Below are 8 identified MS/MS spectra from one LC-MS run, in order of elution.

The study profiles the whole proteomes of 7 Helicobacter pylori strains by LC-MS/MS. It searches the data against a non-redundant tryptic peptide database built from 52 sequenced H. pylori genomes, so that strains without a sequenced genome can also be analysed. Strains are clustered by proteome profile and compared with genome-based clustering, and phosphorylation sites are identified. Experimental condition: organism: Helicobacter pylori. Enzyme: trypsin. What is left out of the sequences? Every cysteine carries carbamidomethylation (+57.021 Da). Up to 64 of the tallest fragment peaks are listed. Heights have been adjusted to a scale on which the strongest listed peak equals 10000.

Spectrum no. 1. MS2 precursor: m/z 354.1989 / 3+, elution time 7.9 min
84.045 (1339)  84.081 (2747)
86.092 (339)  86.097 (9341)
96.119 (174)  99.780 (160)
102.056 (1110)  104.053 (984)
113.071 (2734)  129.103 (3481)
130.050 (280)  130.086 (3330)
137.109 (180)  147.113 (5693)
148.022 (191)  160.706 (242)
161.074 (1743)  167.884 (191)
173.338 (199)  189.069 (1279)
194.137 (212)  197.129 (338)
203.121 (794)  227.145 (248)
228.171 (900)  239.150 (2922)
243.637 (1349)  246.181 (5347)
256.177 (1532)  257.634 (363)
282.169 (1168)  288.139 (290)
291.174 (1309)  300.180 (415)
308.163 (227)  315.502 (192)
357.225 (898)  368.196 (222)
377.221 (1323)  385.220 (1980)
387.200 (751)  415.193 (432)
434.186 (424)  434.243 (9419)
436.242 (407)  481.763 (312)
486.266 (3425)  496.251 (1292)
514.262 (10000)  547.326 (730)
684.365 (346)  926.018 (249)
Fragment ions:
- y1, 147.113
- y2, 246.181
- y3, 377.221
- y4, 434.243
- y5, 547.326
- b2, 256.177
- b3, 385.220
- b4, 514.262
- b4(2+), 257.634
- b6, 684.365
- y1-18, 129.103
- y1-17, 130.086
- y2-18, 228.171
- b2-17, 239.150
- b3-17, 368.196
- b4-18, 496.251
- a3, 357.225
- a4, 486.266
- GM-28 internal, 161.074
- GM internal, 189.069
- GMV internal, 288.139
- REE internal, 415.193
- imm. E-18, 84.045
- imm. K-17, 84.081
- imm. L/I, 86.097
- imm. E, 102.056
- imm. M, 104.053
Possible sequences: {"VREELGMVK": "99%"}
Error: +0.2 ppm
Matched intensity: 85%
Bond coverage: 7 of 8

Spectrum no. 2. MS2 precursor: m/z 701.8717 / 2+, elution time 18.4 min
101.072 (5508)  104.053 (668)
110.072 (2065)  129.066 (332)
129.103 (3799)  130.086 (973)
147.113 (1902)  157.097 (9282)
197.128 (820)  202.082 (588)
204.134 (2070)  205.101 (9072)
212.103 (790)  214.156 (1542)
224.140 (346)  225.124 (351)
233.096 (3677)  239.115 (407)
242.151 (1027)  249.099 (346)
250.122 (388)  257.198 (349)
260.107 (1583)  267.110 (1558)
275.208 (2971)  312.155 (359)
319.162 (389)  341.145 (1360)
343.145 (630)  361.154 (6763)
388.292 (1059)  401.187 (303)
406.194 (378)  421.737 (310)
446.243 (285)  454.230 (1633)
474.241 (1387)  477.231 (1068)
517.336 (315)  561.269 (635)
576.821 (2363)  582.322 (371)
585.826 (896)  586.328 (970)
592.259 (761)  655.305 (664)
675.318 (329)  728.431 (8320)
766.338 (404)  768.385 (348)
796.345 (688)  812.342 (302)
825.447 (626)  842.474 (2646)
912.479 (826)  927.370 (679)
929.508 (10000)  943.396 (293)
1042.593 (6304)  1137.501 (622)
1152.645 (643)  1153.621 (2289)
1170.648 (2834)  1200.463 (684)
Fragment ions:
- y1, 147.113
- y2, 275.208
- y3, 388.292
- y4, 517.336
- y6, 728.431
- y7, 842.474
- y7(2+), 421.737
- y8, 929.508
- y9, 1042.593
- y10, 1170.648
- y10(2+), 585.826
- b2, 233.096
- b3, 361.154
- b4, 474.241
- b5, 561.269
- b6, 675.318
- y1-18, 129.103
- y1-17, 130.086
- y2-18, 257.198
- y7-17, 825.447
- y8-17, 912.479
- y10-18, 1152.645
- y10-17, 1153.621
- y10-18(2+), 576.821
- b3-18, 343.145
- a2, 205.101
- a4, 446.243
- SN internal, 202.082
- NP internal, 212.103
- QL-28 internal, 214.156
- QL internal, 242.151
- MQ internal, 260.107
- PNE internal, 341.145
- PNEI internal, 454.230
- PNEIK internal, 582.322
- imm. Q, 101.072
- imm. M, 104.053
- y10(2+) iso1, 586.328
Possible sequences: {"TMQLSNPNEIKK": "99%"}
Error: +0.2 ppm
Matched intensity: 77%
Bond coverage: 9 of 11

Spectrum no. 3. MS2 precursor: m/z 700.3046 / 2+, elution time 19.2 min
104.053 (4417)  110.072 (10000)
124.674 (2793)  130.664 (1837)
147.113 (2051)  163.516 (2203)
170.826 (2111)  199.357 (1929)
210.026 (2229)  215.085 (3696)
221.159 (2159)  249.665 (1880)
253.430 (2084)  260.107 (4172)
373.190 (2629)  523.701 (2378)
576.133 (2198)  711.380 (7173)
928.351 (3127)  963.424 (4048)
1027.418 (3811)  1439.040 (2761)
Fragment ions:
- y8, 928.351
- y9, 1027.418
- b3, 260.107
- b4, 373.190
- y9-64, 963.424
- imm. M, 104.053
Possible sequences: {"GAMIVM[Oxidation]DM[Oxidation]ADSAR": "90%"}
Error: +0.3 ppm
Matched intensity: 31%
Bond coverage: 3 of 12

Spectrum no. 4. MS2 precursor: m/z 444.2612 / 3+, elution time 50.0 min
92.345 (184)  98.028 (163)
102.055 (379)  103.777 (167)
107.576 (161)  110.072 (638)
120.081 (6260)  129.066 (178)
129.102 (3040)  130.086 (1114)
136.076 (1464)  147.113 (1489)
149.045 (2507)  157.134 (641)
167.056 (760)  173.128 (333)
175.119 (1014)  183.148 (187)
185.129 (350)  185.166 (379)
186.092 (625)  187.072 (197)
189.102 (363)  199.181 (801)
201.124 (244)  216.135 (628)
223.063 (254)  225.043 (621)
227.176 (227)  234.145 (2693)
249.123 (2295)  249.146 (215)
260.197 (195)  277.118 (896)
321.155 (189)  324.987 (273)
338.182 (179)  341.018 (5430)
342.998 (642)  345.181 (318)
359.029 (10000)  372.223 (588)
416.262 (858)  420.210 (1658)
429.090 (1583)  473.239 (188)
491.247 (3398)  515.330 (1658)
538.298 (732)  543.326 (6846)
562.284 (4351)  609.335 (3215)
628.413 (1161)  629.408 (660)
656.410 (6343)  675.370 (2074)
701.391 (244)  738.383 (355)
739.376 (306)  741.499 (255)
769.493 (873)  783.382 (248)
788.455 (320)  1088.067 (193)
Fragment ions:
- y1, 147.113
- y2, 234.145
- y4, 420.210
- y5, 491.247
- y6, 562.284
- y7, 675.370
- y8, 788.455
- b5, 543.326
- b6, 656.410
- b7, 769.493
- y1-18, 129.102
- y1-17, 130.086
- y2-18, 216.135
- y5-18, 473.239
- a5, 515.330
- a6, 628.413
- a7, 741.499
- imm. E, 102.055
Possible sequences: {"RTSVVLLAAGESK": "99%"}
Error: +0.1 ppm
Matched intensity: 44%
Bond coverage: 7 of 12

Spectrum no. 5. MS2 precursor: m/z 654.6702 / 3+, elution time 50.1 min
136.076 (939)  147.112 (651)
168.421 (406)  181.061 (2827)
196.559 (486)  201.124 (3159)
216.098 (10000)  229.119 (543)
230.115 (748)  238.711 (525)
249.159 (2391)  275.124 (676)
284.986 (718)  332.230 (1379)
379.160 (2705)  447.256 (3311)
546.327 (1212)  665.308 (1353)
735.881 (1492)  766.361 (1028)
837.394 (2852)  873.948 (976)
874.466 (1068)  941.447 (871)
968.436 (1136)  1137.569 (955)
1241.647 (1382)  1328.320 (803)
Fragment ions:
- y1, 147.112
- y3, 332.230
- y4, 447.256
- y5, 546.327
- y12, 1241.647
- y14(2+), 735.881
- y16(2+), 873.948
- b2, 216.098
- b3, 379.160
- TQ internal, 230.115
- imm. Y, 136.076
Possible sequences: {"SQYLTQGVDSSHIVDGKK": "90%"}
Error: +1.7 ppm
Matched intensity: 53%
Bond coverage: 8 of 17

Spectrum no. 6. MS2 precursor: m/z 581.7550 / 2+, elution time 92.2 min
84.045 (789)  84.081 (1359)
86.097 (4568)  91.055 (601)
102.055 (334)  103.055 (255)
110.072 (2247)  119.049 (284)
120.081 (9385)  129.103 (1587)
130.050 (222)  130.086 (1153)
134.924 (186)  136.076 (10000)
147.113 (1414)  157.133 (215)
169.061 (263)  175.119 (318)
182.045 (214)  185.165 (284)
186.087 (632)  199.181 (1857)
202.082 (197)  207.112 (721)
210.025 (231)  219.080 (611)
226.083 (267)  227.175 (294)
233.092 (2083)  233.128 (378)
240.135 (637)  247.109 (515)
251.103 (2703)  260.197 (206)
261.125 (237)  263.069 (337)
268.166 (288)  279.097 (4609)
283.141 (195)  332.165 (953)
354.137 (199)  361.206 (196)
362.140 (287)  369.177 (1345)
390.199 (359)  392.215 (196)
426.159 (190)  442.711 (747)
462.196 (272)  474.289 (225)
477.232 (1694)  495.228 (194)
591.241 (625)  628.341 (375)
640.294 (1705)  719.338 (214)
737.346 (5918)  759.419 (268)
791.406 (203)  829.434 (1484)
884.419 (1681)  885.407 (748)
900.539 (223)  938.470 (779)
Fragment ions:
- y1, 147.113
- y3, 390.199
- y4, 477.232
- y5, 640.294
- y6, 737.346
- y6(2+), 369.177
- y7, 884.419
- y7(2+), 442.711
- b2, 279.097
- y1-18, 129.103
- y1-17, 130.086
- y6-18, 719.338
- a2, 251.103
- SN internal, 202.082
- PY-28 internal, 233.128
- PY internal, 261.125
- PYSN internal, 462.196
- PYSNE internal, 591.241
- imm. E-18, 84.045
- imm. K-17, 84.081
- imm. E, 102.055
- imm. F, 120.081
- imm. Y, 136.076
Possible sequences: {"YDFPYSNEK": "99%"}
Error: -2.1 ppm
Matched intensity: 66%
Bond coverage: 6 of 8

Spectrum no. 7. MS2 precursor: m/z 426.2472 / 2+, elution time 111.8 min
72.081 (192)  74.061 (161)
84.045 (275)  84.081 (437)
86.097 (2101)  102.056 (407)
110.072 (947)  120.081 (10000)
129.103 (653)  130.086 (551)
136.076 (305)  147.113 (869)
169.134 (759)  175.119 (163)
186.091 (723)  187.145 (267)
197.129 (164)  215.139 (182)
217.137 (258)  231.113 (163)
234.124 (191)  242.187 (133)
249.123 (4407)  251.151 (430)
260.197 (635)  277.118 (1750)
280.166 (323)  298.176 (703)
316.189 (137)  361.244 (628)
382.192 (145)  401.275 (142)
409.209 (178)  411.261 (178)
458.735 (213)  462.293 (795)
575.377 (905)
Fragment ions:
- y1, 147.113
- y2, 260.197
- y3, 361.244
- y4, 462.293
- y5, 575.377
- b2, 277.118
- y1-18, 129.103
- y1-17, 130.086
- y2-18, 242.187
- a2, 249.123
- LT-28 internal, 187.145
- LT-18 internal, 197.129
- LT internal, 215.139
- LTT-18 internal, 298.176
- LTT internal, 316.189
- imm. T, 74.061
- imm. E-18, 84.045
- imm. K-17, 84.081
- imm. L/I, 86.097
- imm. E, 102.056
- imm. F, 120.081
Possible sequences: {"FELTTLK": "99%"}
Error: -0.2 ppm
Matched intensity: 83%
Bond coverage: 5 of 6

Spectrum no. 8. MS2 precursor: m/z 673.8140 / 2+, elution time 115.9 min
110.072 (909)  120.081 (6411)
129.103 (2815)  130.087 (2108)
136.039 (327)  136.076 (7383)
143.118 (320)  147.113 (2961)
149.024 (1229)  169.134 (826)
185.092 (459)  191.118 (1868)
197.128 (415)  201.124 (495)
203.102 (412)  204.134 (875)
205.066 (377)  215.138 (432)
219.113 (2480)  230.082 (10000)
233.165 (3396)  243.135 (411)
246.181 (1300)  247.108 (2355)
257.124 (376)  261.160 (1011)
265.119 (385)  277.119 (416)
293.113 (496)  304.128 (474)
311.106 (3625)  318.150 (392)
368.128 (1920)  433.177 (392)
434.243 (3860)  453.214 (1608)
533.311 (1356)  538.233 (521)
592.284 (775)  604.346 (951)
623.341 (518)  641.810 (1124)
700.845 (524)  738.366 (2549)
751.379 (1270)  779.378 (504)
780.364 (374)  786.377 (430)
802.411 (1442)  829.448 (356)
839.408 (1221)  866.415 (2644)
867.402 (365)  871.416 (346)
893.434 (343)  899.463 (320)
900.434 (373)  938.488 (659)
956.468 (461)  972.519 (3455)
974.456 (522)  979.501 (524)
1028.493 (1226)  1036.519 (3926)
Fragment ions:
- y1, 147.113
- y2, 246.181
- y4, 434.243
- y5, 533.311
- y6, 604.346
- y7, 751.379
- y8, 866.415
- y9, 979.501
- y10, 1036.519
- y11(2+), 592.284
- b2, 311.106
- b3, 368.128
- y1-18, 129.103
- y1-17, 130.087
- y8-64, 802.411
- y10-64, 972.519
- b2-64, 247.108
- b3-64, 304.128
- precursor-64(2+), 641.810
- M[Oxidation]GI internal, 318.150
- M[Oxidation]GID internal, 433.177
- imm. Y, 136.076
Possible sequences: {"YM[Oxidation]GIDM[Oxidation]AVGMVK": "99%"}
Error: +4.0 ppm
Matched intensity: 50%
Bond coverage: 10 of 11